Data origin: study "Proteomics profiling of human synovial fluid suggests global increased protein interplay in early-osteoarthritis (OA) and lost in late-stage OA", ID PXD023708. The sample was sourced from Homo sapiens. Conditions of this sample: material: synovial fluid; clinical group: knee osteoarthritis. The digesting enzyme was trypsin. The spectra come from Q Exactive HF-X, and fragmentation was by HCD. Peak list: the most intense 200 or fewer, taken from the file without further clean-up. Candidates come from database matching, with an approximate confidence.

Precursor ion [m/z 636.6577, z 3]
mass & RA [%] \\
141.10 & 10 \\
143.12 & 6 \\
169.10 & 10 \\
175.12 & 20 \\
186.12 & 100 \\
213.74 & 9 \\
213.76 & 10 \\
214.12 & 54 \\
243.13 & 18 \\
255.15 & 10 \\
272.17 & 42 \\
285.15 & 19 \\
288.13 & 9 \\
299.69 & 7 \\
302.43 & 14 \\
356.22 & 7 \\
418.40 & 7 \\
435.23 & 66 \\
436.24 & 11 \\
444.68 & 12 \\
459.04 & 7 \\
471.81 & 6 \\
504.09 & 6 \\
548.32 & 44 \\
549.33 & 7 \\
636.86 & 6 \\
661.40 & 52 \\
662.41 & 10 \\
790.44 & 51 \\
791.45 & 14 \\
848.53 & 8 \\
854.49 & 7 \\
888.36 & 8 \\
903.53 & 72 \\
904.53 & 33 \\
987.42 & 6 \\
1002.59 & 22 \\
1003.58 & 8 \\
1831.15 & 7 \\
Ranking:
- NVASGEM(ox)NSVLEILYPR (very high, 99%)
Chemical formula: C82H134N22O28S; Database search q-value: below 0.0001; Protein: Cartilage acidic protein 1 (CRTAC1, Q9NQ79); Position in protein: 516-532; Taxon: Homo sapiens
Matched peaks: y1 at 175.12 | a2 at 186.12 | b2 at 214.12 | internal LE at 243.13 | y2-NH3 at 255.15 | y2 at 272.17 | b3 at 285.15 | internal LEI at 356.22 | y3 at 435.23 | y3 isotope at 436.24 | y4 at 548.32 | y4 isotope at 549.33 | y5 at 661.40 | y5 isotope at 662.41 | y6 at 790.44 | y6 isotope at 791.45 | b9-H2O at 888.36 | y7 at 903.53 | y7 isotope at 904.53 | b10-H2O at 987.42 | y8 at 1002.59